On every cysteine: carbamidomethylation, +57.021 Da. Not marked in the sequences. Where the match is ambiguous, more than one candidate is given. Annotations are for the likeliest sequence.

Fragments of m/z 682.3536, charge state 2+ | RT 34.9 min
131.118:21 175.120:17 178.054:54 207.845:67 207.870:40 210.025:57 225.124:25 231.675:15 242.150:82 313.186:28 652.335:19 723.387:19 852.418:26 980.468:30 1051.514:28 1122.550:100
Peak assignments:
175.120	y1
225.124	b2-NH3
242.150	b2
313.186	b3
652.335	y6
723.387	y7
852.418	y8
980.468	y9
1051.514	y10
1122.550	y11
Rank 1: LQAAQEAATSFAR
Confidence: 99%
Other possibilities: none found
PTMs: none
Molecular formula: C58H94N18O20
Calculated monoisotopic mass: 1362.6892 Da
Precursor mass error: +2.5 ppm
Intensity explained: 59%
Cleavages seen: 7 of 12
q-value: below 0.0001
Source protein: VWFA domain-containing protein (RAM_25195, A0A9R0NZI8)
Location: 111-123
Taxon: Amycolatopsis mediterranei
Residues whose order the peaks leave open: L1-Q2, A8-A12

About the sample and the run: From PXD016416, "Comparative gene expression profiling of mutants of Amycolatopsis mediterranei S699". Source organism: Amycolatopsis mediterranei S699. Enzyme: trypsin. Source instrument: Q Exactive.